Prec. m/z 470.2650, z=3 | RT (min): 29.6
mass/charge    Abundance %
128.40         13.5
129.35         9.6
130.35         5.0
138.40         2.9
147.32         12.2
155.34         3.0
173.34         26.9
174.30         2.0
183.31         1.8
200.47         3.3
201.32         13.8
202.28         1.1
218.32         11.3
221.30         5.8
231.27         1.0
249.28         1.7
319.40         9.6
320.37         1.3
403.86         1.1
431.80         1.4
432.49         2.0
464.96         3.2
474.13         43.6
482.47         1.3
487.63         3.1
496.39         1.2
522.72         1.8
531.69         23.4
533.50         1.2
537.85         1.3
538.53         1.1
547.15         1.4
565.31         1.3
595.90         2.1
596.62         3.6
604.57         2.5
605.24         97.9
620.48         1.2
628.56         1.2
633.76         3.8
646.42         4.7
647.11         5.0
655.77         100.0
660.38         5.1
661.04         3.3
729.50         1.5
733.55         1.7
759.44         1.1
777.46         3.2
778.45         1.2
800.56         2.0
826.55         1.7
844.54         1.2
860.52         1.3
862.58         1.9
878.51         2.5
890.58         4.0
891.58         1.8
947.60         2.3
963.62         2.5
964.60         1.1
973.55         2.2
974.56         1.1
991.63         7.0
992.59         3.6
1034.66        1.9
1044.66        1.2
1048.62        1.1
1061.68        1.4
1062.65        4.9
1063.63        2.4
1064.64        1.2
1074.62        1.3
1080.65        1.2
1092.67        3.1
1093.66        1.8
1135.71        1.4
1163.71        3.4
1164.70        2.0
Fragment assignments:
ion	m/z
y1	147.32
a2	173.34
b2	201.32
y2	218.32
y3	319.40
y4	432.49
y9^2	474.13
y10^2	531.69
y11^2	605.24
y12^2	655.77
Peptide matches:
  VTFDGRLSTITAK [confident, 99%]
Modifications: none
Elemental formula: C62H105N17O20
Monoisotopic mass: 1407.7722 Da
Mass error: +0.7 ppm
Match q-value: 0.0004
Source protein: SLH domain-containing protein (Ccel_3398, B8I1Q1)
Protein positions: 784-796
Species: Ruminiclostridium cellulolyticum
Observed mass: 1407.773 Da

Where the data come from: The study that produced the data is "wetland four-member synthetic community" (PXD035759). A four-species synthetic wetland community (cellulolytic fermenter, sulfate reducer, hydrogenotrophic and acetoclastic methanogens) was grown on cellulose for 7 days, with or without daily sulfate addition, to study cross-feeding and the response to sulfate intrusion. Sample details: organism: Ruminiclostridium cellulolyticum + Desulfovibrio vulgaris + Methanospirillum hungatei + Methanosaeta concilii; strain: H10 + Hildenborough + JF-1 + GP6; material: cells (quad-culture cell pellet); medium: modified VM medium with 10 g/L cellulose. Cleavage enzyme: trypsin. The instrument was LTQ Orbitrap Elite, and the fragmentation method was HCD. Expect fragment mass errors of up to 0.5 m/z.